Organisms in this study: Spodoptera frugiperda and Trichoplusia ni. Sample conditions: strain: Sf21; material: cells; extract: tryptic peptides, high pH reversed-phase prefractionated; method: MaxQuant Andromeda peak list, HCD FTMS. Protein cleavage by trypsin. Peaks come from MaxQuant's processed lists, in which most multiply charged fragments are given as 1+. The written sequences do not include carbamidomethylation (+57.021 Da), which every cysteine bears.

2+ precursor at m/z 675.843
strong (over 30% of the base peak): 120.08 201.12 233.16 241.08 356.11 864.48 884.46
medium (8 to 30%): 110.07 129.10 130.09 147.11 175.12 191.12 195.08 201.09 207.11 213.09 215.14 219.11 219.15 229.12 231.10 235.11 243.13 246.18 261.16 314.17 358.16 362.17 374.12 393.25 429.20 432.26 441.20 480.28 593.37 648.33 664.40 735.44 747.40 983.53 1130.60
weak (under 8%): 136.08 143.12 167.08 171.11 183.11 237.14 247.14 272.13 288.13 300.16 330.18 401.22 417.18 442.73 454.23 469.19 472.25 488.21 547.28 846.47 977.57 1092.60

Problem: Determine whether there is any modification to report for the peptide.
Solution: The answer is no.

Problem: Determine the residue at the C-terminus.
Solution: Lysine, symbol K.

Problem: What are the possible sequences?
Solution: EEDIEAALSFVK
Assignment confidence: almost certain

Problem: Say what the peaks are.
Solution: 120.08 -> imm(F), 201.12 -> internal LS, 356.11 -> b3-H2O, 241.08 -> b2-H2O, 864.48 -> y8, 735.44 -> y7, 358.16 -> internal EDI, 480.28 -> y4, 231.10 -> a2, 229.12 -> internal DI, 243.13 -> internal IE, 429.20 -> internal DIEA, 147.11 -> y1, 664.40 -> y6, 314.17 -> internal IEA, 393.25 -> y3, 246.18 -> y2, 593.37 -> y5, 201.09 -> internal EA, 207.11 -> internal SF-CO, 219.15 -> internal FV-CO, 374.12 -> b3, 235.11 -> internal SF, 129.10 -> y1-H2O, 130.09 -> y1-NH3, 215.14 -> internal IE-CO, 1092.60 -> y10, 846.47 -> y8-H2O, 247.14 -> internal FV, 272.13 -> internal EAA, 469.19 -> b4-H2O, 977.57 -> y9, 183.11 -> internal LS-H2O

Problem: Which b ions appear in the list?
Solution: b3.

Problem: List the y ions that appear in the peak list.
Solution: y1, y2, y3, y4, y5, y6, y7, y8, y9 and y10.

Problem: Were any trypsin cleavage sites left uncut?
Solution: There are none.

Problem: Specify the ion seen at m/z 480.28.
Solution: The ion at m/z 480.28 is y4, corresponding to the last 4 residues (SFVK), charge 1+.